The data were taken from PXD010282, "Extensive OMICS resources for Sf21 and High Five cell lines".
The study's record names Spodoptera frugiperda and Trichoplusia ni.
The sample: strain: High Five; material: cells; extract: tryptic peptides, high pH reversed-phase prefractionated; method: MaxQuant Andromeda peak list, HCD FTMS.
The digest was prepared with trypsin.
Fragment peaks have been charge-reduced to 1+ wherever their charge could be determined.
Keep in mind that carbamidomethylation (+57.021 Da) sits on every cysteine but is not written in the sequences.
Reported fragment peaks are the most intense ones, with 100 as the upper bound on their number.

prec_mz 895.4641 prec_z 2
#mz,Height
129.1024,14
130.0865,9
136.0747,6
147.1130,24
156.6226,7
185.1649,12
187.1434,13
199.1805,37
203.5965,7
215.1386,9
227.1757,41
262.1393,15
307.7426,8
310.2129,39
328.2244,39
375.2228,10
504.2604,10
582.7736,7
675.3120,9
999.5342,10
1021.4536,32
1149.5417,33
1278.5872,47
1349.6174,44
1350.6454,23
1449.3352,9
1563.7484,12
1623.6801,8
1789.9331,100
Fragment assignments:
129.1024 → y1-H2O+
130.0865 → y1-NH3+
147.1130 → y1+
187.1434 → internal LT-CO
199.1805 → a2+
215.1386 → internal LT
227.1757 → b2+
262.1393 → y2+
310.2129 → b3-H2O+
328.2244 → b3+
375.2228 → y3+
504.2604 → y4+
675.3120 → y11++
999.5342 → b9+
1021.4536 → y8+
1149.5417 → y9+
1278.5872 → y10+
1349.6174 → y11+
1563.7484 → y13+
Peptide: ILTLAEKDDWTELDK
Assignment confidence: 0.99
Intensity explained: 70%; Bond coverage: 11 of 14; Observed mass: 1788.914 Da